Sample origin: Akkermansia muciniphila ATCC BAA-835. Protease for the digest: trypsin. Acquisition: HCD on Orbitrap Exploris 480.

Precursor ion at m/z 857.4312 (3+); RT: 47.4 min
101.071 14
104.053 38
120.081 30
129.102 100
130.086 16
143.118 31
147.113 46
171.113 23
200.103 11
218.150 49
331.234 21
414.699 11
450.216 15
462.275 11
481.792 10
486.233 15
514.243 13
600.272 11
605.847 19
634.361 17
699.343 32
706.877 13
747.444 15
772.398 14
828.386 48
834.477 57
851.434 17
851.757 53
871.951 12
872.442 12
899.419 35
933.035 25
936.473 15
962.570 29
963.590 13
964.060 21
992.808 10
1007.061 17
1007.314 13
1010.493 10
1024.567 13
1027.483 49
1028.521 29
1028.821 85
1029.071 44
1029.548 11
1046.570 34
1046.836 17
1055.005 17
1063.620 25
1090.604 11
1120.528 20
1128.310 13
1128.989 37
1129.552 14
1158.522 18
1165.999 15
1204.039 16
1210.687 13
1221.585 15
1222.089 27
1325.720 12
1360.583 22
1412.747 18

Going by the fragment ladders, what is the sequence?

The neutral mass of the precursor (m/z 857.4312, 3+) is 2569.272 Da.

Reading the y ions from the C-terminus, with water plus a proton (19.018) as the start:
y1 147.113: +128.095 = K
y2 218.150: +71.037 = A
y3 331.234: +113.084 = L/I
y4 462.275: +131.041 = M
y6 634.361: +172.086 = a gap (could be A + T, in either order)
y7 747.444: +113.083 = L/I
y8 834.477: +87.033 = S
y9 962.570: +128.093 = K
y10 1063.620: +101.050 = T
y11 1210.687: +147.067 = F
y12 1325.720: +115.033 = D
y13 1412.747: +87.027 = S
Between the last y ion and the whole peptide (MH+): 1157.53 = a stretch of undetermined residues

b series | from N-terminus | start H+ (1.007):
b? 486.233: +485.226 = a stretch of undetermined residues
b? 600.272: +114.039 = N
b? 699.343: +99.071 = V
b? 828.386: +129.043 = E
b? 899.419: +71.033 = A
b? 1027.483: +128.064 = Q
b? 1158.522: +131.039 = M
b? 1360.583: +202.061 = a gap (could be A + M, or C + V, or D + S, in either order)

Combined: <485.226>NVEAQMSDFTKSL<172.086>MLAK. These steps give only the mass of each gap. L is written for L/I.

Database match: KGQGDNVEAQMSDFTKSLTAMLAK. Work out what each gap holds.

485.226 Da is KGQGD, whose residues add up to 485.223.
172.086 Da is TA, whose residues add up to 172.085.
Whole peptide: calculated 2569.252 Da, measured 2569.272.

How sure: 0.90
Peaks accounted for: 129.10 is y1-H2O+, 834.48 is y8+, 851.76 is p-NH3+++, 1027.48 is b10+, 218.15 is y2+, 828.39 is b8+, 147.11 is y1+, 104.05 is imm(M), 899.42 is b9+, 699.34 is b7+, 120.08 is imm(F), 962.57 is y9+, 1222.09 is y23++ isotope, 1063.62 is y10+, 1360.58 is b13+, 331.23 is y3+, 1120.53 is b21++, 605.85 is y11++, 1158.52 is b11+, 1412.75 is y13+, 634.36 is y6+, 1055.01 is b20++, 130.09 is y1-NH3+, 486.23 is b5+, 936.47 is y17++, 747.44 is y7+, 1221.59 is y23++, 450.22 is b9++, 101.07 is imm(Q), 772.40 is y14++, 514.24 is b10++, 706.88 is y13++, 1210.69 is y11+, 1325.72 is y12+, 871.95 is y16++, 414.70 is b8++, 462.28 is y4+, 600.27 is b6+, 200.10 is int AQ, 481.79 is y9++